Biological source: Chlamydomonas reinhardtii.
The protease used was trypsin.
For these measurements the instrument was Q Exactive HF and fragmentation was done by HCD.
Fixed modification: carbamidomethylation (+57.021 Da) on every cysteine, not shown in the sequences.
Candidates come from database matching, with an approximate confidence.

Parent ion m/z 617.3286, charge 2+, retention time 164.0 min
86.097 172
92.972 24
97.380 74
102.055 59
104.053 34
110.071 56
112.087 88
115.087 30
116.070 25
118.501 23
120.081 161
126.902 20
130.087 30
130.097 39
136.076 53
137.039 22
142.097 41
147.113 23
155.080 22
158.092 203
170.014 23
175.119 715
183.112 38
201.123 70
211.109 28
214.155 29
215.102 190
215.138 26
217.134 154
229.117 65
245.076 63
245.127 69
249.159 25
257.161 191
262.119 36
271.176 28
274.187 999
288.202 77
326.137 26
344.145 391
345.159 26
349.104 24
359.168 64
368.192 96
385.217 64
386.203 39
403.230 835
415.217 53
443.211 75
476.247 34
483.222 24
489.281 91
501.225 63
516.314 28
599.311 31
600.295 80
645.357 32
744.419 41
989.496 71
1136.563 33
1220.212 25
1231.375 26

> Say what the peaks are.
- y1 +R, 175.119
- y2 +L, 288.202
- y4 +VE, 516.314
- y5 +E, 645.357
- y6 +V, 744.419
- y8 +NM, 989.496
- y9 +F, 1136.563
- b2 +PF, 245.127
- b3 +N, 359.168
- y1-NH3, 158.092
- y2-NH3, 271.176
- a2, 217.134
- int NMV, 345.159
- immonium L/I, 86.097
- immonium E, 102.055
- immonium M, 104.053
- immonium R-NH3, 112.087
- immonium F, 120.081

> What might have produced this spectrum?
PFNMVEVELR
Assignment confidence: 0.90

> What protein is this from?
Dynein alpha chain, flagellar outer arm (ODA11, Q39610), residues 4236 to 4245 (shared; other genes: 1).

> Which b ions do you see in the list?
b2 and b3.

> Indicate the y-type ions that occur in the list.
y1, y2, y4, y5, y6, y8 and y9.